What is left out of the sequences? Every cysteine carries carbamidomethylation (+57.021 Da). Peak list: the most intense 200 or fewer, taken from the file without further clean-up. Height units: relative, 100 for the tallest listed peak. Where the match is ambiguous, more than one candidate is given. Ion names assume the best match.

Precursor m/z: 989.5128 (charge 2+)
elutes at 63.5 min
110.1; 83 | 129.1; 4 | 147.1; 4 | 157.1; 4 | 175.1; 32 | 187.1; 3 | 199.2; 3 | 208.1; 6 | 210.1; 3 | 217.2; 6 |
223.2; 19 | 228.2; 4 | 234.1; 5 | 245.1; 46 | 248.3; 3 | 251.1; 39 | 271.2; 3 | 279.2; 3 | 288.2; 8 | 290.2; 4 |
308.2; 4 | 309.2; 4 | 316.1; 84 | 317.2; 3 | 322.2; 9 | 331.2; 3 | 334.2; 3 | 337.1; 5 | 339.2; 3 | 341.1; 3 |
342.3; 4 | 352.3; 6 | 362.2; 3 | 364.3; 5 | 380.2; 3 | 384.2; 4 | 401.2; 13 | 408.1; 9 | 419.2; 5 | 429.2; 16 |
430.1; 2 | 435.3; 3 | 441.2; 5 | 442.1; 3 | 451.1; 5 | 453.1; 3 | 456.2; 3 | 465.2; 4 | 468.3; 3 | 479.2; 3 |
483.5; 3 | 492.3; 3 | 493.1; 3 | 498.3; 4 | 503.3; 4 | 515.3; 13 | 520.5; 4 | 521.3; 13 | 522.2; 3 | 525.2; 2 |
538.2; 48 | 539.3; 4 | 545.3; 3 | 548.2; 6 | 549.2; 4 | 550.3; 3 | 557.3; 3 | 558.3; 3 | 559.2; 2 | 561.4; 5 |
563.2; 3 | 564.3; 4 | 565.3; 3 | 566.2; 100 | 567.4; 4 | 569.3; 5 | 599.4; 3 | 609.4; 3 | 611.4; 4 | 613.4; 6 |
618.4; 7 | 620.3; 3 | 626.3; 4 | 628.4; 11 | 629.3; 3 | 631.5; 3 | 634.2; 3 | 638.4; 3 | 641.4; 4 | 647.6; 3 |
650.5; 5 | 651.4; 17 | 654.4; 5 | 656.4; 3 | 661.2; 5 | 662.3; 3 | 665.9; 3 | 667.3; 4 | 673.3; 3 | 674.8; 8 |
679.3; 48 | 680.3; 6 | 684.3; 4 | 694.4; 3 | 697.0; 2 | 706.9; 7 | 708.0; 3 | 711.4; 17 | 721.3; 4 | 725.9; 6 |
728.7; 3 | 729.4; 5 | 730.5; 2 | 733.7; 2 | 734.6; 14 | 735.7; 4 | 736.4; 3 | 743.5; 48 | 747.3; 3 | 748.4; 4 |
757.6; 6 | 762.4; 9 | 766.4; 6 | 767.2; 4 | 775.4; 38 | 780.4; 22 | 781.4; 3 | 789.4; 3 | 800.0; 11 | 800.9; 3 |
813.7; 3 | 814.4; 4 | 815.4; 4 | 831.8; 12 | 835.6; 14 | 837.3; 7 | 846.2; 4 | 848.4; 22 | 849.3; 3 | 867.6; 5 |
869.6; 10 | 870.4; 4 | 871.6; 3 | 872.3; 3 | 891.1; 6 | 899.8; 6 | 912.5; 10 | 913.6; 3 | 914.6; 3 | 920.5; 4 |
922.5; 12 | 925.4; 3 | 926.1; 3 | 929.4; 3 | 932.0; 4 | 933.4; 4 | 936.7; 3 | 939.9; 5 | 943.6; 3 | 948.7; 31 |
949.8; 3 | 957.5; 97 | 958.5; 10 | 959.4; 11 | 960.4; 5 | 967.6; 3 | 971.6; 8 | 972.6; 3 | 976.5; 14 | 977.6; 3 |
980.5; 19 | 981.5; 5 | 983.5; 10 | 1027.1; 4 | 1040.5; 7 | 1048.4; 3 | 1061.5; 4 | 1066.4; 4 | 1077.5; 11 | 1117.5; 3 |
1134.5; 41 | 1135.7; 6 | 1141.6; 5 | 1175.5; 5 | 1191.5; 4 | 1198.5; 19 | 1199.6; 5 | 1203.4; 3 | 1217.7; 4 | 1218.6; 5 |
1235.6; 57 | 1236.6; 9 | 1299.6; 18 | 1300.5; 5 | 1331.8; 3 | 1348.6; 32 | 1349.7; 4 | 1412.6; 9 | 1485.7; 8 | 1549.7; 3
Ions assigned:
- y1 +R, 175.1
- y2 +L, 288.2
- y3 +L, 401.2
- y4 +N, 515.3
- y5 +L, 628.4
- y6 +M[Oxidation], 775.4
- y7 +H, 912.5
- y9 +TQ, 1141.6
- y10 +G, 1198.5
- y11 +T, 1299.6
- y12 +L, 1412.6
- y14++ +LH, 831.8
- b2 +DE, 245.1
- b3 +A, 316.1
- b4 +L, 429.2
- b5 +H, 566.2
- b6 +L, 679.3
- b7 +T, 780.4
- b10 +GTQ, 1066.4
- y1-H2O, 157.1
- y2-NH3, 271.2
- y3-NH3, 384.2
- y5-NH3, 611.4
- b5-H2O, 548.2
- b7-H2O, 762.4
- b9-H2O, 920.5
- b10-H2O, 1048.4
- a5, 538.2
- a6, 651.4
- precursor-H2O++, 980.5
- immonium H, 110.1
- b4 isotope, 430.1
- b5 isotope, 567.4
- y5 isotope, 629.3
- b6 isotope, 680.3
- b7 isotope, 781.4
- y7 isotope, 913.6
- y10 isotope, 1199.6
- y11 isotope, 1300.5
Peptide call: DEALHLTGTQHM[Oxidation]LNLLR (secure, 99%)
Molecular formula: C84H140N26O27S; Monoisotopic mass: 1977.0102 Da; Error: +0.4 ppm; Explained intensity: 40%; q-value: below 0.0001; Precursor neutral mass: 1977.011 Da; Residues whose order the peaks leave open: D1-E2, T9-Q10

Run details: The sample originates from Salmonella phage SPN3US. Experimental condition: material: cells; medium: M9CA medium with glucose. The digest was prepared with trypsin. MS instrument: Orbitrap Fusion Lumos. Low-resolution MS/MS; allow 0.5 m/z on fragment masses.